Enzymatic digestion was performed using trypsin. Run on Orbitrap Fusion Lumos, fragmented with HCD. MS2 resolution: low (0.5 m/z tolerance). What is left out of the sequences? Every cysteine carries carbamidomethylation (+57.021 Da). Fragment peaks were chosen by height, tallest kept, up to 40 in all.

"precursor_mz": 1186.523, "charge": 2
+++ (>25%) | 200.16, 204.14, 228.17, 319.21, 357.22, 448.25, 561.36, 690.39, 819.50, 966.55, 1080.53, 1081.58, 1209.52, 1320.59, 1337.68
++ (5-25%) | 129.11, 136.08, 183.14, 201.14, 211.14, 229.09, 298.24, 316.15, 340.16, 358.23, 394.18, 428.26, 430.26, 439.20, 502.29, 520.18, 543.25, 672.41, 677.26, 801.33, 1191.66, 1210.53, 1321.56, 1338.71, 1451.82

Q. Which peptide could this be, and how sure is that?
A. NLEADYDTLQENFEELEDGK (confidence 0.99)

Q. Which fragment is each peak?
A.
- 129.11: y1-H2O
- 136.08: immonium Y
- 200.16: a2
- 204.14: y2
- 211.14: b2-NH3
- 228.17: b2
- 319.21: y3
- 340.16: b3-NH3
- 357.22: b3
- 358.23: b3 13C
- 428.26: b4
- 430.26: y4-H2O
- 448.25: y4
- 543.25: b5
- 561.36: y5
- 672.41: y6-H2O
- 690.39: y6
- 801.33: y7-H2O
- 819.50: y7
- 966.55: y8
- 1080.53: y9
- 1081.58: y9 13C
- 1209.52: y10
- 1210.53: y10 13C
- 1320.59: y11-NH3
- 1321.56: y11-NH3 13C
- 1337.68: y11
- 1338.71: y11 13C

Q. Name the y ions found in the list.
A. y2, y3, y4, y5, y6, y7, y8, y9, y10 and y11.

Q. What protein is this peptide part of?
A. Myosin heavy chain (A0A913XA98), residues 1321 to 1340 (not unique: other genes encoding it, 1).

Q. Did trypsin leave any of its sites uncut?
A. No site was missed.

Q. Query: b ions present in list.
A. b2, b3, b4 and b5.